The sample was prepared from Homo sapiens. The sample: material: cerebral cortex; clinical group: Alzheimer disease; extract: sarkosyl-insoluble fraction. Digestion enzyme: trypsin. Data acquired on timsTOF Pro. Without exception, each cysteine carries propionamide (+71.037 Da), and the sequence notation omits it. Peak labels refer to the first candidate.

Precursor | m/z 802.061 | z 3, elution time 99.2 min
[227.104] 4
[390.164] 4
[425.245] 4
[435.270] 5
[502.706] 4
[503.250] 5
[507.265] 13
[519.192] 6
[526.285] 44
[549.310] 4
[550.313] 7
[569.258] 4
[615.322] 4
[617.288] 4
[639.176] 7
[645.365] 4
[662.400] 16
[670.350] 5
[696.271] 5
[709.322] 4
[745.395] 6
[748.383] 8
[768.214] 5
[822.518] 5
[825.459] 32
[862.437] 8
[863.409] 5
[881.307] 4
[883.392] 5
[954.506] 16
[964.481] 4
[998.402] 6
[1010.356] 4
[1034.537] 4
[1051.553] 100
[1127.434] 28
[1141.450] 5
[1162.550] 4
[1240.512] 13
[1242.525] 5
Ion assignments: 435.270 y3 +FIR, 549.310 y4 +N, 662.400 y5 +L, 825.459 y6 +Y, 954.506 y7 +E, 1051.553 y8 +P, 526.285 y8^2, 507.265 b4, 709.322 b6 +DS, 998.402 b8 +CD, 1127.434 b9 +E, 1240.512 b10 +L, 645.365 y5-NH3, 1034.537 y8-NH3, 227.104 internal PE, 390.164 internal PEY, 503.250 internal IPEY, 617.288 internal PEYLN
Assignment: VFIM[Oxidation]DSCDELIPEYLNFIR
Estimated confidence: firm, 99%
Modified residues: oxidation on M4
Calculated monoisotopic mass: 2403.1491 Da
Explained intensity: 73%
Cleavages seen: 11 of 18
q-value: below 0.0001
Taxon: Homo sapiens
Neutral mass: 2403.161 Da